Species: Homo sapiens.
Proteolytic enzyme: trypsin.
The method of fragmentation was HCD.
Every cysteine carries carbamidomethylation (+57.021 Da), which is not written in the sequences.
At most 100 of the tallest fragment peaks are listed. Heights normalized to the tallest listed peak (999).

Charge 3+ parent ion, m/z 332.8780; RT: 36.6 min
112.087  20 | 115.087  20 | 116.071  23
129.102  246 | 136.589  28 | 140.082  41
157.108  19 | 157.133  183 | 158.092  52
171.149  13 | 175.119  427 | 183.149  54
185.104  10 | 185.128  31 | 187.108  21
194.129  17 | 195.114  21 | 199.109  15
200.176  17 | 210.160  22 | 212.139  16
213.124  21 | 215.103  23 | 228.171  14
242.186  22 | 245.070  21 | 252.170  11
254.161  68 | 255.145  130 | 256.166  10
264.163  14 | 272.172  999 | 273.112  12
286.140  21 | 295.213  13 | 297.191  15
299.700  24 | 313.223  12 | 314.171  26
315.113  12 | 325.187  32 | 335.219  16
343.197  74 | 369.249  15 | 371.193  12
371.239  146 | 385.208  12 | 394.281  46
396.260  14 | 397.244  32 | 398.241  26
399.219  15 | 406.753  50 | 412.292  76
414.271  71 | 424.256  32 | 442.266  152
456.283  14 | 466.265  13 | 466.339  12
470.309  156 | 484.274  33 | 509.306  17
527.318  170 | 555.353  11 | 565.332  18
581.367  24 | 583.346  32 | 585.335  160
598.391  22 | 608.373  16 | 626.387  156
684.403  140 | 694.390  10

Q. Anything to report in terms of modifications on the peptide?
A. No, none to report.

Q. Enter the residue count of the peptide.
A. Length: 9 residues.

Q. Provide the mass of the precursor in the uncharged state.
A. With 1.00728 as the proton mass, (m/z − 1.00728) × 3 = 995.612 Da.

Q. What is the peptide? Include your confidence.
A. AIKVDVVPR
Confidence in the match: high, 99%

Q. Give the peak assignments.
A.
ion	m/z
imm(R-NH3)	112.087
y2^2+	136.589
y1-H2O	157.108
a2	157.133
y1-NH3	158.092
y1	175.119
b2	185.128
int VD-CO	187.108
int KV-CO	200.176
int VD	215.103
int KV	228.171
int IK	242.186
y2-H2O	254.161
y2-NH3	255.145
b5^2+	264.163
y2	272.172
b3-H2O	295.213
b3	313.223
int VDV	314.171
int KVD	343.197
y3	371.239
b4-H2O	394.281
y7-NH3^2+	398.241
y7^2+	406.753
b4	412.292
int KVDV	442.266
int IKVD	456.283
y4	470.309
b5-H2O	509.306
b5	527.318
y5	585.335
a6	598.391
b6-H2O	608.373
b6	626.387
y6	684.403

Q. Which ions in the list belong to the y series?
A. y1, y2, y3, y4, y5, y6 and y7.

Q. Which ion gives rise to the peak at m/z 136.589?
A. You are looking at y2^2+ at m/z 136.589, which corresponds to the last 2 residues (PR), charge 2+.

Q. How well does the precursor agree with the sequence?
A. theoretical_mz=332.8782; error=-0.6 ppm.

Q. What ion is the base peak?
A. It is y2 at m/z 272.172: the last 2 residues (PR), charge 1+.